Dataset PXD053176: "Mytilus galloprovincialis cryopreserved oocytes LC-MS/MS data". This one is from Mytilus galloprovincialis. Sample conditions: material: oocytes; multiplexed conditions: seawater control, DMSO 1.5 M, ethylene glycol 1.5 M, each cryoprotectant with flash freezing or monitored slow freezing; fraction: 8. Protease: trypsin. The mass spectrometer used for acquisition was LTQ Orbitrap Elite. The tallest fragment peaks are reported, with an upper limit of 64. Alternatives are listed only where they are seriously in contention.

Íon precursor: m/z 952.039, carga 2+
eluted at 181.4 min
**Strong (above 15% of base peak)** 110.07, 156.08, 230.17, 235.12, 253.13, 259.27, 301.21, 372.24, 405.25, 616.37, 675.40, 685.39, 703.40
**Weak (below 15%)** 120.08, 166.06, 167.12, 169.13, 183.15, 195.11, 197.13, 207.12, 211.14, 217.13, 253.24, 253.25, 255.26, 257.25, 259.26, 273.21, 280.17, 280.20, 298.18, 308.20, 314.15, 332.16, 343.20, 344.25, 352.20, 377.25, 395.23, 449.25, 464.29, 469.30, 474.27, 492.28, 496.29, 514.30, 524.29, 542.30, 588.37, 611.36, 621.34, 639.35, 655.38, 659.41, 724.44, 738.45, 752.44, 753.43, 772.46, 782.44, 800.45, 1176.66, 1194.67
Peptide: [TMT6plex]-AAPFSPPPISFIPVPH
ID confidence: 99%
Monoisotopic mass: 1902.0606 Da
Explained intensity: 81%
From protein: ZP domain-containing protein (MGAL_10B063620, A0A8B6BRI8)
Location: 382-397
Precursor neutral mass: 1902.063 Da
Cleavage: one end was not made by the enzyme
Fragment annotation: {"110.07": "immonium H", "120.08": "immonium F", "156.08": "y1", "167.12": "int PP-CO", "169.13": "int PV-CO", "183.15": "int PI-CO", "195.11": "int PP", "197.13": "int PV", "211.14": "int PI", "230.17": "intact tag", "235.12": "y2-H2O", "253.13": "y2", "273.21": "a1", "280.17": "int PIS-H2O", "298.18": "int PIS", "301.21": "b1", "308.20": "int PPI", "314.15": "int PFS-H2O", "332.16": "int PFS", "344.25": "a2", "352.20": "y3", "372.24": "b2", "395.23": "int PPIS", "405.25": "int PPPI", "449.25": "y4", "469.30": "b3", "492.28": "int PPPIS", "542.30": "int PPISF", "588.37": "a4", "616.37": "b4", "639.35": "int PPPISF", "655.38": "int PPISFI", "675.40": "a5", "685.39": "b5-H2O", "703.40": "b5", "772.46": "a6", "782.44": "b6-H2O", "800.45": "b6", "1176.66": "b10-H2O", "1194.67": "b10"}